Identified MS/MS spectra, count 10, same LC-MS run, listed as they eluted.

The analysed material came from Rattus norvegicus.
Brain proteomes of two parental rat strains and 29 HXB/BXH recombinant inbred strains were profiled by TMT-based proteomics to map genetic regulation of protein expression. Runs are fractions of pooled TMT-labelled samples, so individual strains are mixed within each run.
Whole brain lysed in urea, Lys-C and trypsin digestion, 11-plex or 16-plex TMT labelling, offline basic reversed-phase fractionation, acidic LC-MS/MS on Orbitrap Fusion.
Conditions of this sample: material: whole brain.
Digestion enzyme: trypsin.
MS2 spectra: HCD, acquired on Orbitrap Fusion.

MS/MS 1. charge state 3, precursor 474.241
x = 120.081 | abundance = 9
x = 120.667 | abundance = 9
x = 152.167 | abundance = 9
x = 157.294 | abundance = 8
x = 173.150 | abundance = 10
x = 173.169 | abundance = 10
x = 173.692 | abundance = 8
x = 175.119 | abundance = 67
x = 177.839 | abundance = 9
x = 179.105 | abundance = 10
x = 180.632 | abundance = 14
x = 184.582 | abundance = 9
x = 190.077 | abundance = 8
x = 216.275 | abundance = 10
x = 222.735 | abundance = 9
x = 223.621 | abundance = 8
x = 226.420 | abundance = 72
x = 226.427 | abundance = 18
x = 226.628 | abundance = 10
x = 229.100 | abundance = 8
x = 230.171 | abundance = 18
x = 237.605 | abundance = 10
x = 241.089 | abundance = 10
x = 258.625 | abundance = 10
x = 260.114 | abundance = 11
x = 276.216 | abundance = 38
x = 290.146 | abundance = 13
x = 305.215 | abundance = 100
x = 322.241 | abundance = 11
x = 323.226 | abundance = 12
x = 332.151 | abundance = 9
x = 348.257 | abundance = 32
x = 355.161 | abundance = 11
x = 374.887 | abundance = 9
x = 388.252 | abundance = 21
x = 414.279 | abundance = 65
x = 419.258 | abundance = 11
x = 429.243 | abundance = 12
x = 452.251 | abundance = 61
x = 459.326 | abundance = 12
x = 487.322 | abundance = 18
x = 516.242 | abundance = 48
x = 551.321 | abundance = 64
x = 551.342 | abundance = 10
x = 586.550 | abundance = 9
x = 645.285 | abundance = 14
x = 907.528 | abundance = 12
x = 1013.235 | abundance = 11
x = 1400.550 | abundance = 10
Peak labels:
175.119 y1
290.146 y2
516.242 y4
258.625 y4 2+
645.285 y5
452.251 b1
551.321 b2
487.322 b2-CH4SO
355.161 internal PQE
305.215 intact tag
First choice: (tmtpro)-M(ox)VPQEPEDR
Estimated confidence: 99%
Bond coverage: 6 of 8

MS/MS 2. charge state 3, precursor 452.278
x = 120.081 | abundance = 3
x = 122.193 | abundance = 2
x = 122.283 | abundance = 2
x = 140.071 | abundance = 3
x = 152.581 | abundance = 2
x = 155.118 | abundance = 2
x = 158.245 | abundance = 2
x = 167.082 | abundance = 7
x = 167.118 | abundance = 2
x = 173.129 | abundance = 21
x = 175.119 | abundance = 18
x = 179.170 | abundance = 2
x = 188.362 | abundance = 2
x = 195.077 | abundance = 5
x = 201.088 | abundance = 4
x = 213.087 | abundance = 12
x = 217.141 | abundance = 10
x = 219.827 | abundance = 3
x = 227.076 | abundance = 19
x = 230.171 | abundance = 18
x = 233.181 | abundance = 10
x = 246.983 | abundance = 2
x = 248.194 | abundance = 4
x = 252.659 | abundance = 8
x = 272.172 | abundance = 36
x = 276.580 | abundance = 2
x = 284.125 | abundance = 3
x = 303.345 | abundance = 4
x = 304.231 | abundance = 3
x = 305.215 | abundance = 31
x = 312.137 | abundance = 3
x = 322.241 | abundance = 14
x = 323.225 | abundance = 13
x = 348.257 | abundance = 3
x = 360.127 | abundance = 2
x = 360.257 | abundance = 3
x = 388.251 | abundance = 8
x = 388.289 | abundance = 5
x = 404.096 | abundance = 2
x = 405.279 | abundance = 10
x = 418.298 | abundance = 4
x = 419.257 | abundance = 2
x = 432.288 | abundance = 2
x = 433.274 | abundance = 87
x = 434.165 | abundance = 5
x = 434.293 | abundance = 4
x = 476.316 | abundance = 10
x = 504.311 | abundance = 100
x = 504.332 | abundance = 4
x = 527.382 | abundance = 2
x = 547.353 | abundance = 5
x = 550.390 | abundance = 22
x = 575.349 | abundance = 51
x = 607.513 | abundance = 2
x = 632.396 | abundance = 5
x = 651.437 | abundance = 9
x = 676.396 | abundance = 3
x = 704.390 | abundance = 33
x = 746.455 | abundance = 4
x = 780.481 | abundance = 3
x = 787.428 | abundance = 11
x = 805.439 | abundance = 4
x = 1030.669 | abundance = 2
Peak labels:
550.390 y2
651.437 y3
780.481 y4
433.274 b1
504.311 b2
575.349 b3
704.390 b4
805.439 b5
434.293 y1-NH3
787.428 b5-H2O
405.279 a1
476.316 a2
547.353 a3
676.396 a4
201.088 internal AE
305.215 intact tag
First choice: (tmtpro)-QAAETVK(tmtpro)
Estimated confidence: 95%
Bond coverage: 5 of 6

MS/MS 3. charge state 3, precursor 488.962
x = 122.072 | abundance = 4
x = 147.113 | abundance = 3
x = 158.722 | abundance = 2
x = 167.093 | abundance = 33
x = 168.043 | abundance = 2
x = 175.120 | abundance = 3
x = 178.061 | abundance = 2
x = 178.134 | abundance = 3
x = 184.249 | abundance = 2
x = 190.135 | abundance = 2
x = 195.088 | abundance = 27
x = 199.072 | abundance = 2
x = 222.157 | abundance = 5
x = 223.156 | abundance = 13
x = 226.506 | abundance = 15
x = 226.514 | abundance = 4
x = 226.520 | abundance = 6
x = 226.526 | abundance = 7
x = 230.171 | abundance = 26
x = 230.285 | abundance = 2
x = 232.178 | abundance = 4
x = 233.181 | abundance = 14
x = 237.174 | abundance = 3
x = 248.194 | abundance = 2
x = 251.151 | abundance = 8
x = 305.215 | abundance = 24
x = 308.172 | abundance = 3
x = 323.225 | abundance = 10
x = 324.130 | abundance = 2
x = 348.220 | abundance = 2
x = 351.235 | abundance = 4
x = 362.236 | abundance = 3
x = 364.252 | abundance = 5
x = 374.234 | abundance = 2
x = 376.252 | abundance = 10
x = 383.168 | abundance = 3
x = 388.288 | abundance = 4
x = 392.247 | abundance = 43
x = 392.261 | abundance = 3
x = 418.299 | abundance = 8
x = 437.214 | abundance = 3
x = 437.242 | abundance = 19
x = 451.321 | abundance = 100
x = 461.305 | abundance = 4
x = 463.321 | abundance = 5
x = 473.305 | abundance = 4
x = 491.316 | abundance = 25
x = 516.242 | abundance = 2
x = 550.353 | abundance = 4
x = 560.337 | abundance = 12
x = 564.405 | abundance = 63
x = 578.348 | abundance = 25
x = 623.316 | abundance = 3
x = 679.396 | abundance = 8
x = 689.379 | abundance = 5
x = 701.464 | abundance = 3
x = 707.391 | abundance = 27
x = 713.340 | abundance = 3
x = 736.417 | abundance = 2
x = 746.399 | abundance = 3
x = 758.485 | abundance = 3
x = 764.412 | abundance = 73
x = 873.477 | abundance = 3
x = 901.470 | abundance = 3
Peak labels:
451.321 y1
564.405 y2
701.464 y3
351.235 y3 2+
758.485 y4
392.247 b1
491.316 b2
578.348 b3
707.391 b4
764.412 b5
901.470 b6
473.305 b2-H2O
560.337 b3-H2O
689.379 b4-H2O
746.399 b5-H2O
364.252 a1
463.321 a2
550.353 a3
679.396 a4
736.417 a5
873.477 a6
167.093 internal GH-CO
195.088 internal GH
223.156 internal HL-CO
251.151 internal HL
308.172 internal GHL
324.130 internal EGH
437.214 internal EGHL
305.215 intact tag
First choice: (tmtpro)-SVSEGHLK(tmtpro)
Estimated confidence: 99%
Bond coverage: 7 of 7

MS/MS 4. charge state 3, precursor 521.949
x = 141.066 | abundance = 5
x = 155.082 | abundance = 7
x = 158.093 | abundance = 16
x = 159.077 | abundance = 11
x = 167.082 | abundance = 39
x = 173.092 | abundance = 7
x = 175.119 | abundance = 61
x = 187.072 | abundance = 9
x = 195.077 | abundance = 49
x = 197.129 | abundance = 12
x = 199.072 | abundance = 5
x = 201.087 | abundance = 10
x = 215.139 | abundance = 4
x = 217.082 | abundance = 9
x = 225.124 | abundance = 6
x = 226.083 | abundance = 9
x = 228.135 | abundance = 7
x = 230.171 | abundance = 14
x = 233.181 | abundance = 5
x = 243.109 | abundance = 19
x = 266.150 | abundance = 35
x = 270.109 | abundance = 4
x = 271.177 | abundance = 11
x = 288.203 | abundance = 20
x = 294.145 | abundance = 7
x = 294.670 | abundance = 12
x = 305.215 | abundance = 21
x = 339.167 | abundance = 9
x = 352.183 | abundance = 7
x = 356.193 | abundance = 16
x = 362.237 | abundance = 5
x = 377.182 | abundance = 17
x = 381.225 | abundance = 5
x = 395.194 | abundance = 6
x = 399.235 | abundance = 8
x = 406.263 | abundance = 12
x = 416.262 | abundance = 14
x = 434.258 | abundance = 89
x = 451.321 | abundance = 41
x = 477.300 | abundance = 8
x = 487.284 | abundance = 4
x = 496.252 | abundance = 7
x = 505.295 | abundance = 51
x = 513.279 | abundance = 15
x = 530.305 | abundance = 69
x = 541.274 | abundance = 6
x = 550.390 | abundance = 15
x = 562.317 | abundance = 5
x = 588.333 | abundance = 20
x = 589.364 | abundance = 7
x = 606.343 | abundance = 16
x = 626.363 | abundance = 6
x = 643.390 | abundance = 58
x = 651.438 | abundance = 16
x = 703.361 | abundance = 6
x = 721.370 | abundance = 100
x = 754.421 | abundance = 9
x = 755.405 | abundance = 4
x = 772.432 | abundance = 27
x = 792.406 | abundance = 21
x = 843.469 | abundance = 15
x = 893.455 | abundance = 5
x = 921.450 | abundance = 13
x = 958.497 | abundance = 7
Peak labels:
175.119 y1
288.203 y2
416.262 y3
530.305 y4
643.390 y5
772.432 y6
843.469 y7
958.497 y8
434.258 b1
505.295 b2
606.343 b3
721.370 b4
792.406 b5
921.450 b6
158.093 y1-NH3
271.177 y2-NH3
399.235 y3-NH3
513.279 y4-NH3
626.363 y5-NH3
754.421 y6-H2O
755.405 y6-NH3
487.284 b2-H2O
588.333 b3-H2O
703.361 b4-H2O
406.263 a1
477.300 a2
893.455 a6
155.082 internal AT-H2O
159.077 internal DA-CO
173.092 internal AT
187.072 internal DA
199.072 internal TD-H2O
201.087 internal AE
217.082 internal TD
228.135 internal LN
243.109 internal NQ
356.193 internal LNQ
305.215 intact tag
First choice: (tmtpro)-EATDAELNQLR
Estimated confidence: 99%
Bond coverage: 10 of 10

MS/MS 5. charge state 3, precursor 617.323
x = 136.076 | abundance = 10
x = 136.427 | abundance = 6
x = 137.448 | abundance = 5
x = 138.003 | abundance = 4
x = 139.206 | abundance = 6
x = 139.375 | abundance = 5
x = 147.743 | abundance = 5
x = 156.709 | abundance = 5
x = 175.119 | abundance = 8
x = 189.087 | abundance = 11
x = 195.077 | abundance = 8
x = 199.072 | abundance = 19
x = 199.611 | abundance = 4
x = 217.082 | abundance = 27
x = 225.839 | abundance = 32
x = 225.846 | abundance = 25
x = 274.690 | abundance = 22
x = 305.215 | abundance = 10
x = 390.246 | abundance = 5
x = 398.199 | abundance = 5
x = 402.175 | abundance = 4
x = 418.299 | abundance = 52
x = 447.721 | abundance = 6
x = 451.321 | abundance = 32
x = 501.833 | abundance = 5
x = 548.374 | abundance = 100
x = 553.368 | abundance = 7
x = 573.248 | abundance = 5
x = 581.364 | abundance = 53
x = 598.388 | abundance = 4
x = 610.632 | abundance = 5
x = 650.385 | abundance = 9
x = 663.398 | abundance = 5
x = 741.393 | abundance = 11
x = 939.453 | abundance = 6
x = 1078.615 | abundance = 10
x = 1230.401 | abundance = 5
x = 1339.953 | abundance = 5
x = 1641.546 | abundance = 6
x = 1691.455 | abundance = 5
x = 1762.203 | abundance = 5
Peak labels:
451.321 y1
548.374 y2
274.690 y2 2+
663.398 y3
418.299 b1
581.364 b2
741.393 b3
939.453 b5-H2O
553.368 a2
189.087 internal ES-CO
199.072 internal ES-H2O
217.082 internal ES
136.076 immonium Y
305.215 intact tag
First choice: (tmtpro)-LYC(cam)ESETDPK(tmtpro)
Estimated confidence: 99%
Bond coverage: 6 of 9

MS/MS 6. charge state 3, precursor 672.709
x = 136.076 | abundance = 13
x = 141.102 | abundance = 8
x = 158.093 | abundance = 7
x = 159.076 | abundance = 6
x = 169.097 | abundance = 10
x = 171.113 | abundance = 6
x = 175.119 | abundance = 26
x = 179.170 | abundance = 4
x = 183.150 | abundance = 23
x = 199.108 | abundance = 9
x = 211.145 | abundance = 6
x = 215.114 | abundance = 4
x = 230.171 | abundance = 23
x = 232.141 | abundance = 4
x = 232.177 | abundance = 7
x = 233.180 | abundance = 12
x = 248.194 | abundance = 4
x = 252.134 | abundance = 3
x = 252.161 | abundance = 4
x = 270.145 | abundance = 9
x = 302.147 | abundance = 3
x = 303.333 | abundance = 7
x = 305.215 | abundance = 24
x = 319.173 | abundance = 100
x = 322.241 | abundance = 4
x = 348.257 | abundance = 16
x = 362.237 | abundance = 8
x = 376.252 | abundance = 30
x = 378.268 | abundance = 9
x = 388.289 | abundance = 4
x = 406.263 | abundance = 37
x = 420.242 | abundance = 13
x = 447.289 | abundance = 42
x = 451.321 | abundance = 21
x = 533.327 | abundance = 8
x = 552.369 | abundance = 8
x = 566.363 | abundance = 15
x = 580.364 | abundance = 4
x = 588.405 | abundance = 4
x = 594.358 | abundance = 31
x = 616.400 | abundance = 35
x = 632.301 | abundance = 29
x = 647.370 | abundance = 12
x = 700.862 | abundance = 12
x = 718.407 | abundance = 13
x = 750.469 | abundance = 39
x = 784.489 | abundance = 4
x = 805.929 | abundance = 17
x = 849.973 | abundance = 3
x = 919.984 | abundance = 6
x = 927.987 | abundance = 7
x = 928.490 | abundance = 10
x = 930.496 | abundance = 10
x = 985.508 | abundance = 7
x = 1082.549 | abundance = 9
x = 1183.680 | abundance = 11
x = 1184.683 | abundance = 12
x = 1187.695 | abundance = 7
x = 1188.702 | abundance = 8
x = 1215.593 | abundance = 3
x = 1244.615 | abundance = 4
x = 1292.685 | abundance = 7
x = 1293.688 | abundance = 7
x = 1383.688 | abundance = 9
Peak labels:
175.119 y1
232.141 y2
319.173 y3
632.301 y6
700.862 y13 2+
805.929 y15 2+
406.263 b1
616.400 b3
784.489 b5
158.093 y1-NH3
215.114 y2-NH3
302.147 y3-NH3
985.508 y9-NH3
1215.593 y11-NH3
1383.688 y13-NH3
378.268 a1
588.405 a3
252.134 internal PAT-H2O
270.145 internal PAT
305.215 intact tag
First choice: (tmtpro)-TPLPATETLRPTDSGR
Estimated confidence: 90%
Bond coverage: 7 of 15

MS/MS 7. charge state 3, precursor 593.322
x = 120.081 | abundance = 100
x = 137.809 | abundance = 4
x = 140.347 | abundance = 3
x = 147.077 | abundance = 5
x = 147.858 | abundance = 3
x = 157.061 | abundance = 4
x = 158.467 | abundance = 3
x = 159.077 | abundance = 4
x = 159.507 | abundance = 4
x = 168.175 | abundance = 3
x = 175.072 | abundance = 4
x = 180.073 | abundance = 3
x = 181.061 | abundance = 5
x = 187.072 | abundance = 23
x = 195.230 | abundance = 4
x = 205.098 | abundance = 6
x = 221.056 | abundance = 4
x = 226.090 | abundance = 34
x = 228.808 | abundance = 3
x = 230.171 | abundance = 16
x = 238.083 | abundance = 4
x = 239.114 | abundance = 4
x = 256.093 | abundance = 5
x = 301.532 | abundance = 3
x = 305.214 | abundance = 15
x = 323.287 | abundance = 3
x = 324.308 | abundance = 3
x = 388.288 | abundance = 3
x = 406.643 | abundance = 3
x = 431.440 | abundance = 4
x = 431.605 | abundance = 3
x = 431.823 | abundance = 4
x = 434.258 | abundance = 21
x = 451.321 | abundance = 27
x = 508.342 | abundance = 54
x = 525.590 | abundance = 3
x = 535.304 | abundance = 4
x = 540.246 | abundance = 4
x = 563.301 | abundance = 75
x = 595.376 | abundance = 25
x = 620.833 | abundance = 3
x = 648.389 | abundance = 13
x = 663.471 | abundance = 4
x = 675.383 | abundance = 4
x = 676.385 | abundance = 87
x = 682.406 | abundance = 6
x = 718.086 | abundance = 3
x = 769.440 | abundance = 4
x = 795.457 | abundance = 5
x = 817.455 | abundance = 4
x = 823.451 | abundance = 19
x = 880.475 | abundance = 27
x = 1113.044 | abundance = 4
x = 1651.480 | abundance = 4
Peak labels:
451.321 y1
508.342 y2
595.376 y3
682.406 y4
769.440 y5
434.258 b1
563.301 b2
676.385 b3
823.451 b4
880.475 b5
535.304 a2
648.389 a3
795.457 a4
147.077 internal SS-CO
157.061 internal SS-H2O
159.077 internal GE-CO
175.072 internal SS
187.072 internal GE
205.098 internal FG
120.081 immonium F
305.214 intact tag
First choice: (tmtpro)-EELFGESSSGK(tmtpro)
Estimated confidence: 99%
Bond coverage: 10 of 10

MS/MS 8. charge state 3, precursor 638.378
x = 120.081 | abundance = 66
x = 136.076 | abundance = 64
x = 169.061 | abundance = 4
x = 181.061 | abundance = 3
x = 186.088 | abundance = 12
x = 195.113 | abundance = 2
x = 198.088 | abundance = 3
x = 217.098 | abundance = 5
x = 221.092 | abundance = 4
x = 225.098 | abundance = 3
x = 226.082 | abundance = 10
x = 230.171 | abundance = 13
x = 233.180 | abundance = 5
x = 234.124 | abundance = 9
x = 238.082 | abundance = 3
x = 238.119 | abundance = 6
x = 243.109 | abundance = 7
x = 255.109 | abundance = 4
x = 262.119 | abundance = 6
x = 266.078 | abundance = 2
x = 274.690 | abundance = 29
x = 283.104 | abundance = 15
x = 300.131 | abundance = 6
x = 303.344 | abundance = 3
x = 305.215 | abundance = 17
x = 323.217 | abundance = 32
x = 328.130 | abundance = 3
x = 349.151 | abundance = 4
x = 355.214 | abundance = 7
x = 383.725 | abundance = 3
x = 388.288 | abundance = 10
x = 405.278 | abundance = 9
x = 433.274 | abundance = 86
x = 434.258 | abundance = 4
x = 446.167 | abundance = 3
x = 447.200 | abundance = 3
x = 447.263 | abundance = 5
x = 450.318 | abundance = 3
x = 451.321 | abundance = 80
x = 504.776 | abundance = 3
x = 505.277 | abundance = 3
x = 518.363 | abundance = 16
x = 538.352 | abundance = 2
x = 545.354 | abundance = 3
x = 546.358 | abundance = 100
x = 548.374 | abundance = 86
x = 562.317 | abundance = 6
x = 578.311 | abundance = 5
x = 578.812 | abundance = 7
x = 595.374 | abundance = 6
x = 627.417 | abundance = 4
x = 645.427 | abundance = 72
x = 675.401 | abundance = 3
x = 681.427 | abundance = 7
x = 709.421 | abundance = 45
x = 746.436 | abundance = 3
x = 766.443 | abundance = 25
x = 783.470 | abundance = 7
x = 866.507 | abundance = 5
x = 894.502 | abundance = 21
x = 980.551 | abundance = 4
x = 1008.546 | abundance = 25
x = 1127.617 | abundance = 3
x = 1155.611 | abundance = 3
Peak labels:
451.321 y1
548.374 y2
274.690 y2 2+
645.427 y3
323.217 y3 2+
433.274 b1
546.358 b2
709.421 b3
766.443 b4
894.502 b5
1008.546 b6
1155.611 b7
627.417 y3-H2O
405.278 a1
518.363 a2
681.427 a3
866.507 a5
980.551 a6
1127.617 a7
186.088 internal GQ
195.113 internal PP
221.092 internal YG
234.124 internal NF-CO
243.109 internal QN
262.119 internal NF
300.131 internal GQN
349.151 internal YGQ
447.200 internal GQNF
120.081 immonium F
136.076 immonium Y
305.215 intact tag
First choice: (tmtpro)-QIYGQNFIPPK(tmtpro)
Estimated confidence: 99%
Bond coverage: 10 of 10

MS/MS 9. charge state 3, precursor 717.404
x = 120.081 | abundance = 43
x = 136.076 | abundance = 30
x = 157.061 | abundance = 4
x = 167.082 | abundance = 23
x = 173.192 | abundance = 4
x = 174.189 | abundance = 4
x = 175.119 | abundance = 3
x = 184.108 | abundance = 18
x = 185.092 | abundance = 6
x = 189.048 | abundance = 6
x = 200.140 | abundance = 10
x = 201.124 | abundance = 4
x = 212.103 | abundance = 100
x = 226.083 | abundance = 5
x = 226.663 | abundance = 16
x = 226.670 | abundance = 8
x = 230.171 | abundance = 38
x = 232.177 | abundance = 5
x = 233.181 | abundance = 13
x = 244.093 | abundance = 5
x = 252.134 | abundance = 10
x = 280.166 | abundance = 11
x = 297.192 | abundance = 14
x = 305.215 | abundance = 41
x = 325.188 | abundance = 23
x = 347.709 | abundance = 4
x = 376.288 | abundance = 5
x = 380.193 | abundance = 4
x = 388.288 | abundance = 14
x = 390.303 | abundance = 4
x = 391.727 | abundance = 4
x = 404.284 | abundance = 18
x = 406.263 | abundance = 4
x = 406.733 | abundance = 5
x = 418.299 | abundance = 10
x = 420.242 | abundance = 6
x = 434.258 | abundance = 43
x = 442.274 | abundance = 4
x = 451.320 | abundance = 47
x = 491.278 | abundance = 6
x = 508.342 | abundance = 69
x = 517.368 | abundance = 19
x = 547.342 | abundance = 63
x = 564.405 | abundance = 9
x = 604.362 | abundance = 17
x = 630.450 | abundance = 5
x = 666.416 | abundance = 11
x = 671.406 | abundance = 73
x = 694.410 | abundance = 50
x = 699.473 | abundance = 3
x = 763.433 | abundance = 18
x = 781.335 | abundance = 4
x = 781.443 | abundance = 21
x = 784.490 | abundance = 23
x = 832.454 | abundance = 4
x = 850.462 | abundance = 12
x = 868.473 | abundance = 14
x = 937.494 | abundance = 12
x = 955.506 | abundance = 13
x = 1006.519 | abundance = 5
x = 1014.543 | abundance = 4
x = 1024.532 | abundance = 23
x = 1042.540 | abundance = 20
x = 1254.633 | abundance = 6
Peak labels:
451.320 y1
508.342 y2
671.406 y3
784.490 y4
434.258 b1
547.342 b2
694.410 b3
781.443 b4
868.473 b5
955.506 b6
1042.540 b7
763.433 b4-H2O
850.462 b5-H2O
937.494 b6-H2O
1024.532 b7-H2O
406.263 a1
666.416 a3
1014.543 a7
167.082 internal SP-H2O
184.108 internal PN-CO
185.092 internal SP
212.103 internal PN
325.188 internal PNI
120.081 immonium F
136.076 immonium Y
305.215 intact tag
First choice: (tmtpro)-ELFSSSSPNIIYGK(tmtpro)
Estimated confidence: 99%
Bond coverage: 11 of 13

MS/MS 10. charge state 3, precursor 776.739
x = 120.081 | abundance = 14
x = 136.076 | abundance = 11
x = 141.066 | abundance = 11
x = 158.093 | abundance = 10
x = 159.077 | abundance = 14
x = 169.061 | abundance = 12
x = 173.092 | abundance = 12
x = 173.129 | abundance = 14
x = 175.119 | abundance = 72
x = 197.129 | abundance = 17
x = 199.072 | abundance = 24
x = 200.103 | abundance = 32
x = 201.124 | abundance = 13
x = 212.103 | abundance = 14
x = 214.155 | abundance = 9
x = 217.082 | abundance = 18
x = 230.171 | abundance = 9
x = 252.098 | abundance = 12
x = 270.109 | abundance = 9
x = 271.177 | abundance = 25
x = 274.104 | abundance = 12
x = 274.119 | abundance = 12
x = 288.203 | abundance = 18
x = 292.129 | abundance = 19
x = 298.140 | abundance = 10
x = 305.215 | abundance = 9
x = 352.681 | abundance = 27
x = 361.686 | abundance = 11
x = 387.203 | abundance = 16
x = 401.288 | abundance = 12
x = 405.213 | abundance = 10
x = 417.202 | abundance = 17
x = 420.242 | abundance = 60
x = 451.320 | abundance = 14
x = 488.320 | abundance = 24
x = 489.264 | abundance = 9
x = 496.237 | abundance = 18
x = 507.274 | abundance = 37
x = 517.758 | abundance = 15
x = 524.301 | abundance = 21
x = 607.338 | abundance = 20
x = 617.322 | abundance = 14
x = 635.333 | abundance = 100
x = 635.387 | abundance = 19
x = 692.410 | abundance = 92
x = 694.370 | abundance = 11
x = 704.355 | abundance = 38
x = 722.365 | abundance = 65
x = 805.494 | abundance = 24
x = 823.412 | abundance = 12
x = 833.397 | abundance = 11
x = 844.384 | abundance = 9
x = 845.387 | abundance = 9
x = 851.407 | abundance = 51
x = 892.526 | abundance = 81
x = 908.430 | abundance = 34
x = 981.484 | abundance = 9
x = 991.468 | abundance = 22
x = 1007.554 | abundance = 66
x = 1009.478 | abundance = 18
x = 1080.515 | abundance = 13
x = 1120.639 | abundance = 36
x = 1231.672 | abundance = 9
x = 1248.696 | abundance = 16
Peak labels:
175.119 y1
288.203 y2
401.288 y3
488.320 y4
635.387 y5
692.410 y6
805.494 y7
892.526 y8
1007.554 y9
1120.639 y10
1248.696 y11
420.242 b1
507.274 b2
635.333 b3
722.365 b4
851.407 b5
908.430 b6
1009.478 b7
1080.515 b8
158.093 y1-NH3
271.177 y2-NH3
1231.672 y11-NH3
489.264 b2-H2O
617.322 b3-H2O
704.355 b4-H2O
833.397 b5-H2O
991.468 b7-H2O
607.338 a3
694.370 a4
823.412 a5
981.484 a7
141.066 internal GT-H2O
159.077 internal GT
173.092 internal TA
173.129 internal SI-CO
199.072 internal SE-H2O
200.103 internal AQ
201.124 internal SI
217.082 internal SE
274.104 internal SEG
274.119 internal GFS-H2O
292.129 internal GFS
405.213 internal SIGF
120.081 immonium F
305.215 intact tag
First choice: (tmtpro)-DSQSEGTAQLDSIGFSIIR
Estimated confidence: 99%
Bond coverage: 18 of 18